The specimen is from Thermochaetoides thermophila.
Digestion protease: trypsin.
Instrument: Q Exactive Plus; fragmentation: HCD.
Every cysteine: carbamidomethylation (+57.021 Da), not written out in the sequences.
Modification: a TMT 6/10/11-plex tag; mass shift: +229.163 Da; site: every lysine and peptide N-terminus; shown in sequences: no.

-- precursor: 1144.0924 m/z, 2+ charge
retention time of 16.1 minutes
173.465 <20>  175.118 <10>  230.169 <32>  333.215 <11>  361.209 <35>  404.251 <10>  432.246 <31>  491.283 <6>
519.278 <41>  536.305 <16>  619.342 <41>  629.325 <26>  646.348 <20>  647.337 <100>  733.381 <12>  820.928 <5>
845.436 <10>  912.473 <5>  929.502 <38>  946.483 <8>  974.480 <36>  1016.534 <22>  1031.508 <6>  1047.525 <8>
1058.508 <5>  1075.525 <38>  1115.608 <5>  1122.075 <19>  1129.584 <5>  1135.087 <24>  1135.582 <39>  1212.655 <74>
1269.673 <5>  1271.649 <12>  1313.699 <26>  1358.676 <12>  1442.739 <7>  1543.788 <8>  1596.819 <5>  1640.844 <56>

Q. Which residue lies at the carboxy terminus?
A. Arginine, R.

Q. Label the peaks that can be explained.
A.
175.118 → y1 +R
646.348 → y6
733.381 → y7 +S
929.502 → y9 +PV
1016.534 → y10 +S
1115.608 → y11 +V
1212.655 → y12 +P
1313.699 → y13 +T
1442.739 → y14 +E
1543.788 → y15 +T
1640.844 → y16 +P
820.928 → y16(2+)
361.209 → b1 +M
432.246 → b2 +A
519.278 → b3 +S
647.337 → b4 +Q
845.436 → b6 +PT
974.480 → b7 +E
1075.525 → b8 +T
1271.649 → b10 +PV
1358.676 → b11 +S
912.473 → y9-NH3
629.325 → b4-H2O
1058.508 → b8-NH3
333.215 → a1
404.251 → a2
491.283 → a3
619.342 → a4
946.483 → a7
1047.525 → a8
1135.087 → prec-H2O(2+)
1135.582 → prec-NH3(2+)
230.169 → cleaved tag

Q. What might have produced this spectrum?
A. MASQPTETPVSPVSPTATTR, 99%

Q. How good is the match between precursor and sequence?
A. We calculate m/z 1144.0937, so the error is -1.1 ppm.